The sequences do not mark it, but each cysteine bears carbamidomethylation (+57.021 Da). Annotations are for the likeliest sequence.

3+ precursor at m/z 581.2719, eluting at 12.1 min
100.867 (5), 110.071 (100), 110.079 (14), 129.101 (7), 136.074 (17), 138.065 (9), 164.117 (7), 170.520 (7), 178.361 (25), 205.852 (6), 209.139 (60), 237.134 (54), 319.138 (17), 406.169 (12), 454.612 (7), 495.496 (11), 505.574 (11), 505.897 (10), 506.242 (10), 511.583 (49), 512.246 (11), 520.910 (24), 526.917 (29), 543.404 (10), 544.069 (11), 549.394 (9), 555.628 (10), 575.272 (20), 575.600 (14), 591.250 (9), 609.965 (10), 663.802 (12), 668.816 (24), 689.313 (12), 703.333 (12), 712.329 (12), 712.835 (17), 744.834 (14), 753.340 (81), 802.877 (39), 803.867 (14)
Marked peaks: y2+ +HY = 319.138, y3+ +S = 406.169, y5+ +GQ = 591.250, y12++ = 753.340, y13++ +V = 802.877, b2+ +HV = 237.134, b11++ = 668.816, b12++ +S = 712.329, y12-NH3++ = 744.834, b12-H2O++ = 703.333, a2+ = 209.139, prec-H2O+++ = 575.272, prec-NH3+++ = 575.600, imm(H) = 110.071, imm(Y) = 136.074, b12++ M+1 = 712.835
Assignment: HVEVYERTHGQSHY - fairly confident
Mods: none
Molecular formula: C76H108N24O24
Share of listed intensity explained: 60%
Backbone bonds with an ion: 5 of 13
Species: Homo sapiens
Observed mass: 1740.794 Da
Order taken from the database: E3-H9, G10-Q11, H13-Y14

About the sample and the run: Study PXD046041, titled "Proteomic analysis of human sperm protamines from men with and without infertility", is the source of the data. Source species: Homo sapiens. Conditions of this sample: material: sperm; extract: acid-extracted protamines, gel bands of protamine 1 and 2. The digesting enzyme was chymotrypsin. Instrument: Orbitrap Fusion Lumos.